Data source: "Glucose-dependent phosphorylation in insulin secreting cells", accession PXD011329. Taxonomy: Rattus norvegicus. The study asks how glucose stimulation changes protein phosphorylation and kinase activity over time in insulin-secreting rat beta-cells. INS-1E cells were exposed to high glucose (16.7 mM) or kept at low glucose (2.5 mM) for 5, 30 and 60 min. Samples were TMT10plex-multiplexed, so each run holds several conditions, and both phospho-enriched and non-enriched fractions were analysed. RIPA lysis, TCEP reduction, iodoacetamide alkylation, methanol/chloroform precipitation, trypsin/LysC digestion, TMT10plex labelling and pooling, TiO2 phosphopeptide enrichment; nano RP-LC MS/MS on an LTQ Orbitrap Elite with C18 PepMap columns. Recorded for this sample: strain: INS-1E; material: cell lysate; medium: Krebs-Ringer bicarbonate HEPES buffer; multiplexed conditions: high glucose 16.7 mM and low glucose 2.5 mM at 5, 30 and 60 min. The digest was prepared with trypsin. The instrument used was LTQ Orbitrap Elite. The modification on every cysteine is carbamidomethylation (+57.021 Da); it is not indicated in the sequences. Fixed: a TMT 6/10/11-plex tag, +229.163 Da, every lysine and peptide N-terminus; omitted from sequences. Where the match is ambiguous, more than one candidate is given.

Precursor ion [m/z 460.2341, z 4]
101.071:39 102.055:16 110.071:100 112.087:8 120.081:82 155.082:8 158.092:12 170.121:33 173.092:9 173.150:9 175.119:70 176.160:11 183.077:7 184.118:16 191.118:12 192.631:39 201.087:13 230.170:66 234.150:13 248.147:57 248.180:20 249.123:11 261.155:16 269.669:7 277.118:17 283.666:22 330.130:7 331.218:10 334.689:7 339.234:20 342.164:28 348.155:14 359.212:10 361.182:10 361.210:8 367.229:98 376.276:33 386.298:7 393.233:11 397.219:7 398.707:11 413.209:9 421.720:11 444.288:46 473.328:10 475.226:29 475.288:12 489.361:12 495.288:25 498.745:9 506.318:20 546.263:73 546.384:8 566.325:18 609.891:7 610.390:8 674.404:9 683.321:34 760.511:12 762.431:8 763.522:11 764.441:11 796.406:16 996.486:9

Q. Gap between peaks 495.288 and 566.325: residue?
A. The gap amounts to 71.037; the matching residue is alanine (A) at residue mass 71.037.

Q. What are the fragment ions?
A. 175.119 [y1], 361.182 [y3], 475.226 [y4], 546.263 [y5], 683.321 [y6], 342.164 [y6(2+)], 796.406 [y7], 398.707 [y7(2+)], 996.486 [y9], 498.745 [y9(2+)], 367.229 [b1], 184.118 [b1(2+)], 495.288 [b2], 248.147 [b2(2+)], 566.325 [b3], 283.666 [b3(2+)], 421.720 [b5(2+)], 158.092 [y1-17], 413.209 [b5-17(2+)], 339.234 [a1], 173.092 [internal-EA-28], 183.077 [internal-EA-18], 201.087 [internal-EA], 249.123 [internal-FE-28], 277.118 [internal-FE], 330.130 [internal-EAE], 348.155 [internal-AFE], 101.071 [immonium Q], 102.055 [immonium E], 110.071 [immonium H], 112.087 [immonium R-17], 120.081 [immonium F], 230.170 [whole tag]

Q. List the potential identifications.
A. HQAFEAELHANADR [0.99]

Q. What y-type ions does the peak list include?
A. y1, y3, y4, y5, y6, y7 and y9.

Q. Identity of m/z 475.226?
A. m/z 475.226: y4, the last 4 residues (NADR), charge 1+.

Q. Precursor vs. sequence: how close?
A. Computed m/z 460.2340, giving +0.2 ppm error.